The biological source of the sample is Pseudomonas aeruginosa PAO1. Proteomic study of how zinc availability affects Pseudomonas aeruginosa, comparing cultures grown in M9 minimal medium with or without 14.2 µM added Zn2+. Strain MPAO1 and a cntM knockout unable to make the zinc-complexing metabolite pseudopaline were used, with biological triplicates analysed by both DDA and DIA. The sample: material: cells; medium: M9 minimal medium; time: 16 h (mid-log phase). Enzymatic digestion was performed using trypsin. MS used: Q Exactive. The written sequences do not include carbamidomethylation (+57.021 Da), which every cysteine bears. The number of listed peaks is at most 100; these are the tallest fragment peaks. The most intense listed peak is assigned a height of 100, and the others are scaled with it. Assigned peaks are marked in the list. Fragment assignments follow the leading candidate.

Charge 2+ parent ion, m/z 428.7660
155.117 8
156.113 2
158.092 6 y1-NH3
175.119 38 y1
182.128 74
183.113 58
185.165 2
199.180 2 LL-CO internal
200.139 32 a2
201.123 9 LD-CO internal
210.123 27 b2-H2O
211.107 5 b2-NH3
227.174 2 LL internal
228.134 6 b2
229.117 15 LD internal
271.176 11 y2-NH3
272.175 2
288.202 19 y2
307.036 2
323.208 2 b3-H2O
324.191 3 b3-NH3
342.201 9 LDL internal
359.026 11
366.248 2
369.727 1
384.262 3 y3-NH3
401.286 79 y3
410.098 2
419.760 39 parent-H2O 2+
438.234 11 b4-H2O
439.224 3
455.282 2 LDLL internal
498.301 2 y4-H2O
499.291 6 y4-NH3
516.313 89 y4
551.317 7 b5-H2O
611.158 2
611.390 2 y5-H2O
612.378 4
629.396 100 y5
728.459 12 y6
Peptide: QVLDLLR (0.99)
Elemental formula: C38H69N11O11
Error: -0.4 ppm
Intensity explained: 76%
Backbone bonds with an ion: 6 of 6
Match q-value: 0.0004
Source protein: Bifunctional enzyme CysN/CysC (cysNC, O50274)
Protein positions: 622-628
Organism: Pseudomonas aeruginosa